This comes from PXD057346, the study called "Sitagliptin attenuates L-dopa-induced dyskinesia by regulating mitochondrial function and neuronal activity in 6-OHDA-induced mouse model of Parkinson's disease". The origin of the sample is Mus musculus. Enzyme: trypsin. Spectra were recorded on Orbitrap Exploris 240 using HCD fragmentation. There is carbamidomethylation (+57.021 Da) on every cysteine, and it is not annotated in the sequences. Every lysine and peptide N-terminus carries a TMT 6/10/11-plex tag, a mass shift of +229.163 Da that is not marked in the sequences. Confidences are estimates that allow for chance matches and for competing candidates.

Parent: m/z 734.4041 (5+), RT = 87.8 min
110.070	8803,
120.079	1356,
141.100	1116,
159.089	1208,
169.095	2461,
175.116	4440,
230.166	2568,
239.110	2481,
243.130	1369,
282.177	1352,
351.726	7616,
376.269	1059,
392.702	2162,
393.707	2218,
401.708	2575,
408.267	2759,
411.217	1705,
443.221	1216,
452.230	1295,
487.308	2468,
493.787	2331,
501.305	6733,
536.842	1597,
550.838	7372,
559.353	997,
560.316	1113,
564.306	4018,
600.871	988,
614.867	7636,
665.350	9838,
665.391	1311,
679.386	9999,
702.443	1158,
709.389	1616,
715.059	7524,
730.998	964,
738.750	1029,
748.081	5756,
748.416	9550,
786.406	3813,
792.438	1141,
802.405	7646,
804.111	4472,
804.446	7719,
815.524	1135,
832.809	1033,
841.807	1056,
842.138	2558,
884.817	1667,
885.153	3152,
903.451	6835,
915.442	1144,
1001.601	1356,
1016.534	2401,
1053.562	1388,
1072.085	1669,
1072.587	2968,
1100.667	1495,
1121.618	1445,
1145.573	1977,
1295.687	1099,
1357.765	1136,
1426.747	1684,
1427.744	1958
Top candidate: KDIWVQEPESKDVPALEITHTFLER
Confidence: 99%
Alternative assignments: none
Calculated monoisotopic mass: 3667.0230 Da
Mass error: -10.6 ppm
Matched intensity: 90%
Bond coverage: 17 of 24
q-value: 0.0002
Source protein: Amine oxidase [flavin-containing] A (Maoa, Q64133)
Location: 469-493
Marked peaks: 175.116: y(1); 564.306: y(4); 665.350: y(5); 802.405: y(6); 401.708: y(6)++; 903.451: y(7); 452.230: y(7)++; 1016.534: y(8); 1145.573: y(9); 1426.747: y(12); 702.443: b(2); 351.726: b(2)++; 815.524: b(3); 408.267: b(3)++; 1001.601: b(4); 501.305: b(4)++; 1100.667: b(5); 550.838: b(5)++; 614.867: b(6)++; 1357.765: b(7); 679.386: b(7)++; 792.438: b(9)++; 1072.085: b(12)++; 715.059: b(12)+++; 1121.618: b(13)++; 748.081: b(13)+++; 804.111: b(15)+++; 841.807: b(16)+++; 884.817: b(17)+++; 392.702: y(6)-H2O++; 443.221: y(7)-H2O++; 730.998: parent-NH3^5; 141.100: int PA-CO; 169.095: int PA; 239.110: int TH; 243.130: int LE; 282.177: int PAL; 411.217: int PALE; 560.316: int SKD; 786.406: int PESKD; 110.070: immonium H; 120.079: immonium F; 159.089: immonium W; 230.166: intact tag; 748.416: b(13)+++ 13C; 804.446: b(15)+++ 13C; 842.138: b(16)+++ 13C; 885.153: b(17)+++ 13C; 1072.587: b(12)++ 13C; 1427.744: y(12) 13C